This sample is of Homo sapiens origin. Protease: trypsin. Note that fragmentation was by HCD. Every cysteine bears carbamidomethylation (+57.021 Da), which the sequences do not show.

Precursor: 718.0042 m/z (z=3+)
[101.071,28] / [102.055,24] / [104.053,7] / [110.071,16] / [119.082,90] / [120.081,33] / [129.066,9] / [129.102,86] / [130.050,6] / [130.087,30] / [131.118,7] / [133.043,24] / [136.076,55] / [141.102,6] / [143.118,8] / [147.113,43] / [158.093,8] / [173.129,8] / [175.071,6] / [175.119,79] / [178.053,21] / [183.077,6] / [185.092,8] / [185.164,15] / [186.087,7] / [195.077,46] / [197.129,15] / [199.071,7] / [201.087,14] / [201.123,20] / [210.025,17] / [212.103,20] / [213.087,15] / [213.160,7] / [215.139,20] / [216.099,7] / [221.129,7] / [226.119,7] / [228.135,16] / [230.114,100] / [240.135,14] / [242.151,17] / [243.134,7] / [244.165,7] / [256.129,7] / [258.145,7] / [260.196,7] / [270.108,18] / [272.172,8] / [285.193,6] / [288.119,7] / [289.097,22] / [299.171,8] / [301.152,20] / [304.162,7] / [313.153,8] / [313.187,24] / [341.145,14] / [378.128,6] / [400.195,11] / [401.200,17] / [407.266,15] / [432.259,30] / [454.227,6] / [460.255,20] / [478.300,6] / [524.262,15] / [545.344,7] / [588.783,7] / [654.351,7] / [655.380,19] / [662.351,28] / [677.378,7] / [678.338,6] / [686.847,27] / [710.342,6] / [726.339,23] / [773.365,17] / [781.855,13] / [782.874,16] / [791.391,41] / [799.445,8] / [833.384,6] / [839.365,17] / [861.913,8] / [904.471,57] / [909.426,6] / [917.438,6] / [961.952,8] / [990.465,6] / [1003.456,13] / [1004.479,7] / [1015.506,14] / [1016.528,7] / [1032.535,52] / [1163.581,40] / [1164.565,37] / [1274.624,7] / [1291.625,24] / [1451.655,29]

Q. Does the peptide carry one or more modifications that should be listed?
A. None.

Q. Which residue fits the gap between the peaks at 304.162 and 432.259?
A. The residue mass of lysine (K) is 128.095, which matches the gap of 128.097.

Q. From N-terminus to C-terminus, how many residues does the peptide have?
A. It has 18 residues.

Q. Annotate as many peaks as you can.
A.
mz,ion
230.114,b2
175.119,y1
904.471,y7
1032.535,y8
791.391,y6
1163.581,y9
432.259,y3
1451.655,y11
662.351,y5
101.071,imm(Q)
133.043,imm(C(cam))
102.055,imm(E)
1291.625,y10
726.339,y11++
212.103,b2-H2O
301.152,b3
270.108,internal-AES-H2O
401.200,internal-ESAL
773.365,y6-H2O
782.874,y12++
213.087,b2-NH3
1015.506,y8-NH3
158.093,y1-NH3
861.913,y14++
961.952,y16++
304.162,y2
288.119,internal-AES
1274.624,y10-NH3
104.053,imm(M)
917.438,y15-H2O++

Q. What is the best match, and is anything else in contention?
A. TQAESALCQMQLETEKER, 99%

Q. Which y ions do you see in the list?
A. y1, y2, y3, y5, y6, y7, y8, y9, y10, y11, y12, y14 and y16.

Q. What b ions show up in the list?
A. b2 and b3.

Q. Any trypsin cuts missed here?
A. Cleavage did not occur after K16; the total is 1.

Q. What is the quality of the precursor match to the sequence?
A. Error -1.3 ppm vs. calculated m/z 718.0051.